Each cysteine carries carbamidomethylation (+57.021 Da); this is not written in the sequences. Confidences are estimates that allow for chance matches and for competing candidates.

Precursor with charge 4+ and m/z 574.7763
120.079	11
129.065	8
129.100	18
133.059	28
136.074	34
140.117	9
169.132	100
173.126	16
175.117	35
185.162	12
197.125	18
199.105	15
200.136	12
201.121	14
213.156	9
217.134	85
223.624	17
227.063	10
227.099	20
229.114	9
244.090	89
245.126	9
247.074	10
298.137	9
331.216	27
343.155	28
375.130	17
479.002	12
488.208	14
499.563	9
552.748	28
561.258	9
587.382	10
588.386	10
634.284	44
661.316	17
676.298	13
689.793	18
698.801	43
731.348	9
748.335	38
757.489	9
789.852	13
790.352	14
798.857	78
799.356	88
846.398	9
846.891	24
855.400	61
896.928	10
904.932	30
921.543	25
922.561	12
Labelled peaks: y1 175.117 | y2 331.216 | y3^2 223.624 | y5 676.298 | y9^2 552.748 | y10^2 634.284 | y11^2 698.801 | y12^2 748.335 | y13^2 798.857 | y14^2 855.400 | y15^2 904.932 | b2 245.126 | b4 488.208 | y11-18^2 689.793 | y13-18^2 789.852 | y14-18^2 846.398 | y14-17^2 846.891 | a2 217.134 | int(TV-28) 173.126 | int(VI-28) 185.162 | int(TV) 201.121 | int(VI) 213.156 | int(VE) 229.114 | int(DQ) 244.090 | int(MD) 247.074 | int(DQV) 343.155 | int(MDQ) 375.130 | immonium Y 136.074 | y13-18^2 iso1 790.352 | y13^2 iso1 799.356
Peptide candidates:
* LMDQVITVEYANKDDDDRR	99%
Modified residues: none; Monoisotopic mass: 2295.0801 Da; Cleavages seen: 12 of 18; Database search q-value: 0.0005; Order not shown by the fragments: L1-M2, D3-Q4, A11-D14

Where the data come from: Conditions of this sample: organism: Nicotiana benthamiana. Cleaved with trypsin. The spectra come from Orbitrap Exploris 480, and fragmentation was by HCD.